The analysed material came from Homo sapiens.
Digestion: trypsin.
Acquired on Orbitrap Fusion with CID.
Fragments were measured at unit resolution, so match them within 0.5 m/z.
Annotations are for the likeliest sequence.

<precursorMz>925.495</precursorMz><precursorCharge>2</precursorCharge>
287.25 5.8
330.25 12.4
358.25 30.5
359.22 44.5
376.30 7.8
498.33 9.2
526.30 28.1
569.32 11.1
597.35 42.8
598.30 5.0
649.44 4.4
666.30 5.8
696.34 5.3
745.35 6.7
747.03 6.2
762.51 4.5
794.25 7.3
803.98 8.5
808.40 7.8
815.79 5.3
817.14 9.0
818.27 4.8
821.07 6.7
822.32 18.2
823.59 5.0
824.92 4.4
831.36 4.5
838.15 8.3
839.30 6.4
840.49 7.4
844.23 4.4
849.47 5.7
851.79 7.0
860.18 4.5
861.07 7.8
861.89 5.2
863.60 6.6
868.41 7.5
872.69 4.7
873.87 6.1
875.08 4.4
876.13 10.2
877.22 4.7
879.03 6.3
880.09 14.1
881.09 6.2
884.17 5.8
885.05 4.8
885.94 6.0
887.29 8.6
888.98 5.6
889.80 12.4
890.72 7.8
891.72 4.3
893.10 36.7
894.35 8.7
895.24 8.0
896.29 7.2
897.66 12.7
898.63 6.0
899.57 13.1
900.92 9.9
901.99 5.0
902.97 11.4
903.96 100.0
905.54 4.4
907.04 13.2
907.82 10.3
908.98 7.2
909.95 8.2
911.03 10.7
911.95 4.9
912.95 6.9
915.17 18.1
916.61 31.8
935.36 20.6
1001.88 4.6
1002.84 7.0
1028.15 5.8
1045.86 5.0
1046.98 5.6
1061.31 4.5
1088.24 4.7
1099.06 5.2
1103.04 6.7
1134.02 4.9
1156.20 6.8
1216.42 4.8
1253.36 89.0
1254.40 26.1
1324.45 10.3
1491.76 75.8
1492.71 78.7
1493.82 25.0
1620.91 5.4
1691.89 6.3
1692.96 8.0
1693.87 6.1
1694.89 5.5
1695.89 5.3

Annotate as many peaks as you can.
{"y3": 359.22, "y8": 915.17, "y12": 1253.36, "y13": 1324.45, "y15": 1492.71, "b1": 287.25, "b2": 358.25, "b4": 526.30, "b5": 597.35, "b8": 822.32, "b9": 935.36, "b14": 1491.76, "a2": 330.25, "a4": 498.33, "a5": 569.32, "a6": 666.30, "p-H2O^2": 916.61, "b5 13C": 598.30, "y12 13C": 1254.40, "y15 13C": 1493.82}

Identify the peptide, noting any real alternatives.
[TMT6plex]-GAPAAPGALPALC[Carbamidomethyl]DPSR (confidence 99%)

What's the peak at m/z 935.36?
Ion: b9. m/z: 935.36. Corresponds to the first 9 residues (GAPAAPGAL), charge 1+.

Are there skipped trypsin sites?
None.